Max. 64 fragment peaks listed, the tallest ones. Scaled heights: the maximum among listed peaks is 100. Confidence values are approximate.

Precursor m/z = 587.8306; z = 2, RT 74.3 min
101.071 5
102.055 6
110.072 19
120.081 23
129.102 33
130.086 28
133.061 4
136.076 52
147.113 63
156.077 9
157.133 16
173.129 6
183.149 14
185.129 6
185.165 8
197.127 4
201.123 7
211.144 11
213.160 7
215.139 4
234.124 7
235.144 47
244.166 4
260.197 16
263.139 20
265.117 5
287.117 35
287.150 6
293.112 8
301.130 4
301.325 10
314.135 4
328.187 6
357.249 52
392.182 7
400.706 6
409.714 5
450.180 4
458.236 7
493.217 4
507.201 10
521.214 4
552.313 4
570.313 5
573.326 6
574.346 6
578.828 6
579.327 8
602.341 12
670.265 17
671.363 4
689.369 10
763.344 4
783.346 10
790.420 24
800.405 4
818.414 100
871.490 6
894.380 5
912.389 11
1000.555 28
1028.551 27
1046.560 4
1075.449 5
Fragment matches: {"b7": 818.414, "y1": 147.113, "y3": 357.249, "y1-18": 129.102, "a9": 1000.555, "y1-17": 130.086, "b9": 1028.551, "a7": 790.420, "immonium F": 120.081, "y2": 260.197, "internal PL-28": 183.149, "b5": 602.341, "internal PL": 211.144, "b6": 689.369, "parent-18^2+ 13C": 579.327, "internal IS": 201.123, "b8^2+": 458.236, "parent-18^2+": 578.828, "a5": 574.346, "y8": 871.490, "b2-17": 287.150, "immonium E": 102.055, "b7-18^2+": 400.706, "internal IS-28": 173.129, "y5": 573.326, "b7^2+": 409.714, "immonium Q": 101.071, "b7-18": 800.405, "b6-18": 671.363, "internal SEP": 314.135}
Ranking:
1) FRGQISEPLK (prob. 0.99)
PTMs: none
Theoretical neutral mass: 1173.6506 Da
Precursor mass error: -3.4 ppm
Matched intensity: 59%
Cleavages seen: 6 of 9
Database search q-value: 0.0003
Protein: Hexokinase-1 (Hk1, P17710)
Taxon: Mus musculus
Measured neutral mass: 1173.647 Da
Peptide ends: one end was not made by the enzyme

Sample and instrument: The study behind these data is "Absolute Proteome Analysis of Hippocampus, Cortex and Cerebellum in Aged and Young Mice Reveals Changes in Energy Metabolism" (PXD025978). Sample species: Mus musculus. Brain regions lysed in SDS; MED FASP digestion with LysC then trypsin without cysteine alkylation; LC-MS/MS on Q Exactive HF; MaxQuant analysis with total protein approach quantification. Conditions of this sample: strain: C57BL/10J; extract: SDS lysate, MED FASP LysC and trypsin digest. Digest: trypsin. Instrument: Q Exactive HF, HCD.